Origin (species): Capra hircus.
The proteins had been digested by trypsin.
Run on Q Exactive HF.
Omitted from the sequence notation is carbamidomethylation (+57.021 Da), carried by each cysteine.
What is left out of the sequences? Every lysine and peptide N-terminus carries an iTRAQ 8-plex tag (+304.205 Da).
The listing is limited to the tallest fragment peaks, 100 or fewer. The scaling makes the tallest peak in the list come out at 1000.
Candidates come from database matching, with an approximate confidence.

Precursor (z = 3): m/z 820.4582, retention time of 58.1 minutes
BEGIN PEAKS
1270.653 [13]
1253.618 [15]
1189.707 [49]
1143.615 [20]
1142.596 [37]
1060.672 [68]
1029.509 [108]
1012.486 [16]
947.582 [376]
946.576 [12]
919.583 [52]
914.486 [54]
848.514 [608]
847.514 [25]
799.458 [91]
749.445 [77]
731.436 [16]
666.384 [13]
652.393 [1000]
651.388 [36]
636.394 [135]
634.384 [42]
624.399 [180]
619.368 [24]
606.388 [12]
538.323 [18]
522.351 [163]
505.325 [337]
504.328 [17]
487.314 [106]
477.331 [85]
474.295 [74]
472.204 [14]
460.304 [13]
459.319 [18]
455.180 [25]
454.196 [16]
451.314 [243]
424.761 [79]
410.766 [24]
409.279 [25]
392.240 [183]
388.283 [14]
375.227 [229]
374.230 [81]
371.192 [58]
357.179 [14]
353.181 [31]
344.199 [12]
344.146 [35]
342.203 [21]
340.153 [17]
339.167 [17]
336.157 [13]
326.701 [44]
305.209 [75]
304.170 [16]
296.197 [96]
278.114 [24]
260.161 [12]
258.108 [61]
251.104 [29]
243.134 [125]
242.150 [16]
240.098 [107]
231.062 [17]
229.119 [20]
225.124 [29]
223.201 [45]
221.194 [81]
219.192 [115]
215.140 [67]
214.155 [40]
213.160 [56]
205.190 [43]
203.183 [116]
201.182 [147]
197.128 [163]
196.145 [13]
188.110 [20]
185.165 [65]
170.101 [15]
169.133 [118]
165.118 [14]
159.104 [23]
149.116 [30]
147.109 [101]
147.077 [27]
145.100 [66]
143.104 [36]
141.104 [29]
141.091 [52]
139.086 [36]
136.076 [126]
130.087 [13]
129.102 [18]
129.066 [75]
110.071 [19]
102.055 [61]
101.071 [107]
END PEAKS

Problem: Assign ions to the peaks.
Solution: imm Q 101.071, imm E 102.055, imm Y 136.076, int(PV-CO) 169.133, int(VL-CO) 185.165, int(PV) 197.128, int(VL) 213.160, int(QL-CO) 214.155, int(LE-H2O) 225.124, int(LD) 229.119, int(EQ-H2O) 240.098, int(QL) 242.150, int(LE) 243.134, int(EQ) 258.108, int(YN) 278.114, int(PVV) 296.197, cleaved tag 305.209, int(VLE) 342.203, int(LDD) 344.146, int(LEQ-H2O) 353.181, int(LEQ) 371.192, b1 392.240, int(PVVL) 409.279, y1 451.314, int(QLDD) 472.204, a2 477.331, b2-H2O 487.314, b2 505.325, y2 522.351, int(PVVLE) 538.323, y3-NH3 619.368, a3 624.399, b3-H2O 634.384, y3 636.394, b3 652.393, b4-H2O 731.436, b4 749.445, y4 799.458, b5 848.514, y5 914.486, a6 919.583, b6 947.582, y6-NH3 1012.486, y6 1029.509, b7 1060.672, y7 1142.596, b8 1189.707, y8-NH3 1253.618, y8 1270.653

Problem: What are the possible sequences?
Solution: SLFPVVLEQLDDYNAK
Est. probability: 99%
Close rivals: none found